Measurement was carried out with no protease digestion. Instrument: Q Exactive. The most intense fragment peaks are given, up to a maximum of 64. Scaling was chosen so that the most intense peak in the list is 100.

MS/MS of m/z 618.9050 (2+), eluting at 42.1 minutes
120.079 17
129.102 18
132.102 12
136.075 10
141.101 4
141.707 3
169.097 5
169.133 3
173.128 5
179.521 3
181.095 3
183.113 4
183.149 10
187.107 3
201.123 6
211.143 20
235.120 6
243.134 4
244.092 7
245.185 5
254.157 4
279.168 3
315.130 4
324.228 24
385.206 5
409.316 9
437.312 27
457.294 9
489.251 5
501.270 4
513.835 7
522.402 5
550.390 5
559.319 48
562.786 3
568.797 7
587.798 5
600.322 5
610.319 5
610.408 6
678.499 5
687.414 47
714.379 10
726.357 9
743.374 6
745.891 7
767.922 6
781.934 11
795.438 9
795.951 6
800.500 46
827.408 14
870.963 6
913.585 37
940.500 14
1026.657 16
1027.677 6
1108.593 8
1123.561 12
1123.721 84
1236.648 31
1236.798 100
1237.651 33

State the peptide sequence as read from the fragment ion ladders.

A precursor at m/z 618.9050 with charge 2+ means a neutral mass of 1235.795 Da.

The y series goes from the C-terminus, and its starting value is water plus a proton (19.018):
y1 132.102: +113.084 = L/I
y? 559.319: +427.217 = a gap, not read here
y? 687.414: +128.095 = K
y? 800.500: +113.086 = L/I
y? 913.585: +113.085 = L/I
y? 1026.657: +113.072 = L/I
y? 1123.721: +97.064 = P
Taking the last y ion from MH+ leaves 113.08 = L/I

The b ions, taken from the N-terminus, build up from a proton (1.007):
b2 211.143: +210.136 = a gap (could be L/I + P, in either order)
b3 324.228: +113.085 = L/I
b4 437.312: +113.084 = L/I
b5 550.390: +113.078 = L/I
b6 678.499: +128.109 = K

Reading, N- to C-terminus: LPLLLK[427.217 Da]L (unresolved stretches are given as masses). L stands for leucine or isoleucine, which have the same mass.

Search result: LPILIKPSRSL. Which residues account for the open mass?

- PSRS: calculated 427.218, observed 427.217
Its calculated mass is 1235.797 Da, and the precursor gives 1235.795.

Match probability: 99%
Fragment annotation: 132.102 y1+, 183.149 a2+, 201.123 y2-H2O+, 211.143 b2+, 324.228 b3+, 409.316 a4+, 437.312 b4+, 457.294 y8++, 513.835 y9++, 522.402 a5+, 550.390 b5+, 559.319 y5+, 678.499 b6+, 687.414 y6+, 800.500 y7+, 913.585 y8+, 1026.657 y9+, 1123.721 y10+, 1236.798 parent+